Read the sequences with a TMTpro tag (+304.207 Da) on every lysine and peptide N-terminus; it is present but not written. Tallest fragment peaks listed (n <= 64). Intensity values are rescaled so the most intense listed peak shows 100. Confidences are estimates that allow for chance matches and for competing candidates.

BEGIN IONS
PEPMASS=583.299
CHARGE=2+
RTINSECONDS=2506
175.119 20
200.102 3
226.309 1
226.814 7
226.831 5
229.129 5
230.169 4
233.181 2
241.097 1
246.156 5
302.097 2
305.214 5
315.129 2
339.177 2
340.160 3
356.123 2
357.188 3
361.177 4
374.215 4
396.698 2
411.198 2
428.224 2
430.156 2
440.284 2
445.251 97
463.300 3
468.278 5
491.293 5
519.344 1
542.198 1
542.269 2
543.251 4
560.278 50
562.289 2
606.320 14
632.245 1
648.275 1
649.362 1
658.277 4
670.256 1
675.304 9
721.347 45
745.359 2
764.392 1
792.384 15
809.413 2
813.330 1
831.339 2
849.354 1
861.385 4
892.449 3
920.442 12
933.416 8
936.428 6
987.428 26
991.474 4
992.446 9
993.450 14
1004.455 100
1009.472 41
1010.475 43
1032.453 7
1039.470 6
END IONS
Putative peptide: WDDAQAR - 99%
PTMs: only the fixed ones; Monoisotopic mass: 1164.5848 Da; Intensity explained: 50%; Bond coverage: 6 of 6; Source protein: Component of the Tol biopolymer transport system (Bd2053, Q6MLF8); Precursor neutral mass: 1164.583 Da; Order taken from the database: none
Matched peaks: 175.119 y1; 200.102 internal-AQ; 229.129 y2-NH3; 246.156 y2; 302.097 internal-DDA; 305.214 whole tag; 315.129 internal-DAQ; 357.188 y3-NH3; 374.215 y3; 428.224 y4-NH3; 430.156 internal-DDAQ; 445.251 y4; 463.300 a1; 491.293 b1; 542.269 y5-H2O; 543.251 y5-NH3; 560.278 y5; 606.320 b2; 658.277 y6-NH3; 675.304 y6; 721.347 b3; 764.392 a4; 792.384 b4; 892.449 a5; 920.442 b5; 991.474 b6

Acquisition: Sample source (organism): Bdellovibrio bacteriovorus HD100. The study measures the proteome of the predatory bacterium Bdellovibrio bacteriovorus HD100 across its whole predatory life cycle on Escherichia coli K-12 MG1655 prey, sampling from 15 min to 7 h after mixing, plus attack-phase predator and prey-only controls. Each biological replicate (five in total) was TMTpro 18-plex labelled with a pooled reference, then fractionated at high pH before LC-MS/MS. Conditions of this sample: strain: HD100 and K-12 MG1655; material: cell pellet; genotype: wild type; medium: Ca/HEPES buffer. The enzyme used for digestion was trypsin. Acquisition instrument: Orbitrap Fusion Lumos.